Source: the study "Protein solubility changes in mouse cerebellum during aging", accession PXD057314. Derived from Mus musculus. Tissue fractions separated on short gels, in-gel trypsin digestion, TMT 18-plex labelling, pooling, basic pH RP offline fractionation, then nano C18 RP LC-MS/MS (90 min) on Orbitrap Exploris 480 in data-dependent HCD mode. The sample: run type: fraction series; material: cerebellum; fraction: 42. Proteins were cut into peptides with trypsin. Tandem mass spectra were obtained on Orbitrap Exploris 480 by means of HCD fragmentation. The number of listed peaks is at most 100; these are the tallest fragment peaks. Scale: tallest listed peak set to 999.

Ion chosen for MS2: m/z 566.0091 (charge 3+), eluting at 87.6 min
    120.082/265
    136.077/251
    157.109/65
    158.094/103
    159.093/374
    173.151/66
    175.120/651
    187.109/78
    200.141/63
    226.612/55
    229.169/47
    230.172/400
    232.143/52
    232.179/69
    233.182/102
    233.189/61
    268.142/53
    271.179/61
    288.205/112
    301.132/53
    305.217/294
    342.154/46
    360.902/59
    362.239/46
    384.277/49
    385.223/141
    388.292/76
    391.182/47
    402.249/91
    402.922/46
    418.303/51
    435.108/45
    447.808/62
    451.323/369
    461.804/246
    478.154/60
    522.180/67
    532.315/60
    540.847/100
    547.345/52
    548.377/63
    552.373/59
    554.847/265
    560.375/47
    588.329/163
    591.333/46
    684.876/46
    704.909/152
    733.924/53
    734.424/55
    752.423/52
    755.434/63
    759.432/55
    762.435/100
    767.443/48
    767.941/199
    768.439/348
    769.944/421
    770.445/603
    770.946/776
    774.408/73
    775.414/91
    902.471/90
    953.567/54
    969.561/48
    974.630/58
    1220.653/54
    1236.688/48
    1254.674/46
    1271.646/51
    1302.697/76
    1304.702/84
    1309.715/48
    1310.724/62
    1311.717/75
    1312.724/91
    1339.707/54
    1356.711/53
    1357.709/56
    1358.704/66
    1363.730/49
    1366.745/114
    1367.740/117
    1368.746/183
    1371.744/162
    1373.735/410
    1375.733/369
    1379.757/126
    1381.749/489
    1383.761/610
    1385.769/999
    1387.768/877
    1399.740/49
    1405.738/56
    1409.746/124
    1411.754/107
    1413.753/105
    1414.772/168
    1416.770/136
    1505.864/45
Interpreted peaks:
- y1+, 175.12
- y2+, 288.21
- y3+, 402.25
- y4+, 588.33
- y5+, 774.41
- y6+, 902.47
- b1+, 362.24
- b3++, 461.80
- b4++, 554.85
- b6++, 704.91
- y1-H2O+, 157.11
- y1-NH3+, 158.09
- y2-NH3+, 271.18
- y3-NH3+, 385.22
- immonium W, 159.09
- whole tag, 305.22
Possible identities:
#1 [TMTpro]-GK[TMTpro]QWWNLR: 0.99
Mods: a TMTpro tag on the N-terminus and a TMTpro tag on K2; Monoisotopic mass: 1694.9866 Da; Intensity explained: 19%; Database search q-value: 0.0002; From protein: Sodium channel protein type 1 subunit alpha (Scn1a, A2APX8); Protein positions: 1201-1208; Species: Mus musculus; Neutral mass: 1695.005 Da